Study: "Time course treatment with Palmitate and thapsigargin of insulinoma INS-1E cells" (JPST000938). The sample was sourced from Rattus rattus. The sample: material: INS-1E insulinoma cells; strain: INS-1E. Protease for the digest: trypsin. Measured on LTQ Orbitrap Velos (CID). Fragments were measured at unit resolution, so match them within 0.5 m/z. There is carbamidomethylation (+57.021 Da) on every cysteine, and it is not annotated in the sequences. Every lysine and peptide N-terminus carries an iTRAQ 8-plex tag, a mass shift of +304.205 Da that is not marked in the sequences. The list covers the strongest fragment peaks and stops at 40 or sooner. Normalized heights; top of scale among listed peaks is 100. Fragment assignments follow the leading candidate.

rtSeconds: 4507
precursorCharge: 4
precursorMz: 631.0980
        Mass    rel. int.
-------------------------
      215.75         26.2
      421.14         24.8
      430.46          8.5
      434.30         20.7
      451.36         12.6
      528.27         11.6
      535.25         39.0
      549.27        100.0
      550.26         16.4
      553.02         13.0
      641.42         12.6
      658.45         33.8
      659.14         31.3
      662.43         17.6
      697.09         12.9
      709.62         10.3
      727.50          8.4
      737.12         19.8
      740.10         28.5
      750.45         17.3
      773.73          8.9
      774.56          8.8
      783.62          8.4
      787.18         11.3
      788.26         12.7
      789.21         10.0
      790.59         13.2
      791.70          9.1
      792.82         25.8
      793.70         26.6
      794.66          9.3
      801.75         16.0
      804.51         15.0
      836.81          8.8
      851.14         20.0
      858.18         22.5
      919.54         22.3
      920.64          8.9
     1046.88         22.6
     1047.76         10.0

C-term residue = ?
It is arginine (R).

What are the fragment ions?
430.46 is y3 +RVR, 215.75 is y3 2+, 658.45 is y5 +ID, 553.02 is y9 2+, 421.14 is y10 3+ +R, 535.25 is y13 3+ +LND, 697.09 is y17 3+, 434.30 is b1 +E, 549.27 is b2 +D, 662.43 is b3 +L, 790.59 is b4 +Q, 919.54 is b5 +E, 709.62 is b9 2+, 801.75 is b11 2+ +LA, 851.14 is b12 2+ +V, 1046.88 is b15 2+ +YID, 750.45 is b16 3+ +R, 641.42 is y5-NH3, 804.51 is y6-NH3, 550.26 is b2 isotope

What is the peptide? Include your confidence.
EDLQELNDRLAVYIDRVR
Est. probability: 99%
Other contenders: nothing close

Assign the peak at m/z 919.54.
m/z 919.54 is due to b5, that is, the first 5 residues (EDLQE), charge 1+.

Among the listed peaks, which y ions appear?
y3, y5, y9, y10, y13 and y17.

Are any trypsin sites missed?
Uncut after R9 and R16; total 2.

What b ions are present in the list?
b1, b2, b3, b4, b5, b9, b11, b12, b15 and b16.